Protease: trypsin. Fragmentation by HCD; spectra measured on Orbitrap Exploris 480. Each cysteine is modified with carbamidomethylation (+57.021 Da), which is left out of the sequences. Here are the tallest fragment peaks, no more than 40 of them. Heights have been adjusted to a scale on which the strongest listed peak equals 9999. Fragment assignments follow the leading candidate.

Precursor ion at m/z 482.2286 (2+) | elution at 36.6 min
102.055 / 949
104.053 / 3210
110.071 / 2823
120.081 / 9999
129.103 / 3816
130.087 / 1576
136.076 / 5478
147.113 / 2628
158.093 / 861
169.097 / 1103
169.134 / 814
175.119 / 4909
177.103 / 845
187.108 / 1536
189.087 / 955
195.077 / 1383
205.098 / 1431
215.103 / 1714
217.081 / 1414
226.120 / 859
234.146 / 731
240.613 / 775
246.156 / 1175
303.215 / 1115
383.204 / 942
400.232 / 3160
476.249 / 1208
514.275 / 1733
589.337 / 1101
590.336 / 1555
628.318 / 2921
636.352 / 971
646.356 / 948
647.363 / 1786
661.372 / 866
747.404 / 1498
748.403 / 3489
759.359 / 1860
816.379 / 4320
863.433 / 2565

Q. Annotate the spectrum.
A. 175.119 -> y1 +R | 400.232 -> y3 +PQ | 514.275 -> y4 +N | 628.318 -> y5 +N | 759.359 -> y6 +M | 816.379 -> y7 +G | 205.098 -> b2 +FG | 158.093 -> y1-NH3 | 383.204 -> y3-NH3 | 177.103 -> a2 | 226.120 -> int. PQ | 104.053 -> immonium M | 120.081 -> immonium F

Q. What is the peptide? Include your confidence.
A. FGMNNPQR (0.99)

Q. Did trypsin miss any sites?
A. No.

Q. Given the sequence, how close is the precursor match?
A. We calculate m/z 482.2269, so the error is +3.5 ppm.

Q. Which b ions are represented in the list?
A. b2.

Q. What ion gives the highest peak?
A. The identity of the m/z 120.081 peak is immonium F: the immonium ion of phenylalanine.